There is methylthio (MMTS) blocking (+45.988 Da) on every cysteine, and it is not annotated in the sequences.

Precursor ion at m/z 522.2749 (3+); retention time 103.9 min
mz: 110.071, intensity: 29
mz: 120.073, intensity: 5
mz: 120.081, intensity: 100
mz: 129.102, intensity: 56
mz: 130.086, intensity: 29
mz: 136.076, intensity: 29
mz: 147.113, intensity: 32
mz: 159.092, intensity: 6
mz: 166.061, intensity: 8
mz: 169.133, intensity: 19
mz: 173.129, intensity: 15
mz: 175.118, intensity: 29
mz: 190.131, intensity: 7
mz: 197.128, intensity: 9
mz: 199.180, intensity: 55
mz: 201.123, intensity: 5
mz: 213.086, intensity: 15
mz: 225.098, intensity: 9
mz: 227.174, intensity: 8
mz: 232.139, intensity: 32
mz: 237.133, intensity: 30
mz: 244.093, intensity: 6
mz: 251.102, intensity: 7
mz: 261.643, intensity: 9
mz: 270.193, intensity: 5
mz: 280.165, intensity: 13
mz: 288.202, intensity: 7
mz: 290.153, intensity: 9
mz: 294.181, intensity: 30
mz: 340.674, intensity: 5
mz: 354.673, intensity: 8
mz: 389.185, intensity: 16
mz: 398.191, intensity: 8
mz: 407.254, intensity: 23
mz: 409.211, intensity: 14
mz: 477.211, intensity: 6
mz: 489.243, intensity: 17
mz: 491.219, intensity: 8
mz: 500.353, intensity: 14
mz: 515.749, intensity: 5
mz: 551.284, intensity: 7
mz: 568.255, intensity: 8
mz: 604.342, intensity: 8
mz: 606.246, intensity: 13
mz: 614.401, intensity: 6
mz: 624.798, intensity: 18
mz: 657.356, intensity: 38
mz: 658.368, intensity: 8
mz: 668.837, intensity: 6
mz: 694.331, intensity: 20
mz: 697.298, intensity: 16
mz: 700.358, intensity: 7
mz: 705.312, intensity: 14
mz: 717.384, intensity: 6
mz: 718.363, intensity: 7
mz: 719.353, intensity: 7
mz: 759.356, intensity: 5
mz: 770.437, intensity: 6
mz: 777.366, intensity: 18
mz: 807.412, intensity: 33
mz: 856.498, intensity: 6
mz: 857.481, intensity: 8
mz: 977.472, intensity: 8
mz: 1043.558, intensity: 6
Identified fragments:
147.113	y1 +K
294.181	y2 +F
657.356	y5 +SYL
770.437	y6 +I
857.481	y7 +S
1043.558	y9 +GE
270.193	b2 +RL
407.254	b3 +H
261.643	b4 2+ +N(+0.98)
290.153	b5 2+ +G
354.673	b6 2+ +E
398.191	b7 2+ +S
129.102	y1-H2O
130.086	y1-NH3
777.366	b7-H2O
389.185	b7-H2O 2+
977.472	b9-H2O
489.243	b9-H2O 2+
173.129	int. SI-CO
201.123	int. SI
251.102	int. SY
110.071	imm(H)
120.081	imm(F)
136.076	imm(Y)
Best match: RLHN(+0.98)GESISYLFK
Posterior probability: 98%
Alternatives: none found
Modifications: deamidation on N4 | Molecular formula: C71H109N19O21 | Calculated mass: 1563.8045 Da | Mass error: -1.1 ppm | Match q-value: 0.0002 | Source protein: Ribose-phosphate pyrophosphokinase 3 (PRS3, P38689) | Observed mass: 1563.803 Da | Order not fixed by the main ion series: R1-L2, S9-L11

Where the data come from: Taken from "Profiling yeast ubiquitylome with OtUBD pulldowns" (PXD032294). The specimen is from Saccharomyces cerevisiae. Recorded for this sample: material: whole cell lysate, affinity pulldown eluate; medium: YPD; time: mid-exponential phase. The digestion used trypsin. Data acquired on Q Exactive.